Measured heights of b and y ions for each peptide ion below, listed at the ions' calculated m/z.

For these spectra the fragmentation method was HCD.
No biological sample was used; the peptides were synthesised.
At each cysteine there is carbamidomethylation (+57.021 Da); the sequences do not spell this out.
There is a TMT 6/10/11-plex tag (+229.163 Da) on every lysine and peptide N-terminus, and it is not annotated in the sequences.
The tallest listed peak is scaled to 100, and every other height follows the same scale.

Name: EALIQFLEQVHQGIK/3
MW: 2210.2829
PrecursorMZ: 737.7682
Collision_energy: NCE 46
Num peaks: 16
359.213 23 b1
376.276 41 y1
406.253 3 y5^2
430.250 50 b2
489.360 9 y2
543.334 100 b3
546.381 42 y3
656.418 60 b4
674.440 20 y4
784.477 58 b5
811.499 8 y5
910.567 1 y6
931.545 18 b6
1044.629 5 b7
1173.672 4 b8
1301.730 1 b9

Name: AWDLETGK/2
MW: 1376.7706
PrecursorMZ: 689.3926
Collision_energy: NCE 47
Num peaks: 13
301.207 100 b1
376.276 19 y1
433.297 28 y2
487.287 18 b2
534.345 25 y3
602.314 98 b3
663.387 8 y4
715.398 11 b4
776.472 8 y5
844.440 8 b5
891.498 3 y6
945.488 1 b6
1077.578 1 y7

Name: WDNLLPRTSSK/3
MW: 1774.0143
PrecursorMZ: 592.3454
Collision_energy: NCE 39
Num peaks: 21
376.276 17 y1
404.248 1 y5^2
416.250 15 b1
452.774 25 y6^2
463.308 14 y2
509.316 10 y7^2
531.276 61 b2
550.340 26 y3
562.824 12 b7^2
565.858 8 y8^2
613.348 3 b8^2
622.880 100 y9^2
645.319 69 b3
651.387 43 y4
656.864 1 b9^2
680.393 28 y10^2
700.380 6 b10^2
758.403 67 b4
871.488 31 b5
904.541 7 y6
1017.625 3 y7

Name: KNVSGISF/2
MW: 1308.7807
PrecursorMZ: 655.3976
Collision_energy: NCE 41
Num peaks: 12
166.086 19 y1
253.118 16 y2
444.289 64 b4^2
472.800 100 b5^2
529.342 14 b6^2
572.858 8 b7^2
587.428 10 b1
701.471 19 b2
800.539 10 b3
887.571 11 b4
944.593 22 b5
1057.677 2 b6

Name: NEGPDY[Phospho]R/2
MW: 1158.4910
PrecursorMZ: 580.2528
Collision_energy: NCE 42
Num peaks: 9
175.119 29 y1
344.213 19 b1
418.149 100 y2
473.256 20 b2
530.277 21 b3
627.330 4 b4
630.228 5 y4
687.250 15 y5
742.357 43 b5

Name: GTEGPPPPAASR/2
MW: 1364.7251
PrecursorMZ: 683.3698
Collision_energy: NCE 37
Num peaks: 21
175.119 49 y1
262.151 8 y2
287.192 22 b1
299.669 2 y6^2
333.188 10 y3
388.239 27 b2
404.225 2 y4
501.278 11 y5
517.282 70 b3
574.303 100 b4
598.331 17 y6
671.356 37 b5
695.383 24 y7
768.409 10 b6
792.436 38 y8
849.458 63 y9
978.500 14 y10
1033.552 9 b9
1079.548 9 y11
1104.589 6 b10
1191.621 12 b11

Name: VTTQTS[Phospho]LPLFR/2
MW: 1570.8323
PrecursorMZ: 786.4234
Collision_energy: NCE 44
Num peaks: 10
175.119 100 y1
322.187 19 y2
329.239 72 b1
430.286 37 b2
435.271 5 y3
531.334 33 b3
532.324 52 y4
645.408 16 y5
659.393 43 b4
760.440 9 b5

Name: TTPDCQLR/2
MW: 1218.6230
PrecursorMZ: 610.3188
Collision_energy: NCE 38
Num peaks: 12
175.119 59 y1
288.203 6 y2
331.218 30 b1
432.266 50 b2
576.292 100 y4
644.345 96 b4
691.319 3 y5
788.372 33 y6
804.376 16 b5
889.420 18 y7
932.435 28 b6
1045.519 11 b7